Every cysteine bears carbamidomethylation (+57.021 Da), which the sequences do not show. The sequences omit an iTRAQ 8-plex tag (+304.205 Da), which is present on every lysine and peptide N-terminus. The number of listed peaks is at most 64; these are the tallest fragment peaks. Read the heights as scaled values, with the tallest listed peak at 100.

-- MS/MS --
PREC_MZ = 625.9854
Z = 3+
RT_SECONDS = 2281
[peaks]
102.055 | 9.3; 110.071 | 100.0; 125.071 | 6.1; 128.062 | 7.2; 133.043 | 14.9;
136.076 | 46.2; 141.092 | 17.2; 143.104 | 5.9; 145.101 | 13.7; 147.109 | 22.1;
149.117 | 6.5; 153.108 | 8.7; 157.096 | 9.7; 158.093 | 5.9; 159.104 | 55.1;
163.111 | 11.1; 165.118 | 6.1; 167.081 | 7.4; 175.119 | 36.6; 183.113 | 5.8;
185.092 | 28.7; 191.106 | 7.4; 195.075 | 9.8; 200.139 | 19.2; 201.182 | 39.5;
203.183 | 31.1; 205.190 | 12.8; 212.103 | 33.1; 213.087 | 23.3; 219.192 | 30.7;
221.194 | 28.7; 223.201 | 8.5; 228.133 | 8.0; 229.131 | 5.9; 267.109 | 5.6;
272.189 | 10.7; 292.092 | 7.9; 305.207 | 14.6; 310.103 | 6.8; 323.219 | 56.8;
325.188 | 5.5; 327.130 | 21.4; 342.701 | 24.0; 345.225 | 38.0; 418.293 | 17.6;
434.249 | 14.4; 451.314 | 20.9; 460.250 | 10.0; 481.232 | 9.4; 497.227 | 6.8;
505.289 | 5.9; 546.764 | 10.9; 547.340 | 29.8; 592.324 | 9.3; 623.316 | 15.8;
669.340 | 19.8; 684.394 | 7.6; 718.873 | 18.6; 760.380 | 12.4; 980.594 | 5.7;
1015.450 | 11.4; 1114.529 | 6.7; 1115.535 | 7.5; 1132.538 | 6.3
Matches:
  DPNIVGSEHYDVAR [80%]
Observed mass: 1874.934 Da
Explained peaks: 175.119 = y1; 345.225 = y3; 460.250 = y4; 623.316 = y5; 760.380 = y6; 1132.538 = y10; 158.093 = y1-17; 229.131 = y2-17; 1015.450 = y9-18; 1114.529 = y10-18; 325.188 = int PNI; 102.055 = imm. E; 110.071 = imm. H; 136.076 = imm. Y; 1115.535 = y10-18+i

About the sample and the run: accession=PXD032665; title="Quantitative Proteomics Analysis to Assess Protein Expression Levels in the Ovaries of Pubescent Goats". Taxon: Capra hircus. Conditions of this sample: strain: Anhui white goat; material: ovary; itraq mix: prepubertal and pubertal ovaries. Proteins were subjected to digestion with trypsin. Spectra were acquired on Q Exactive HF.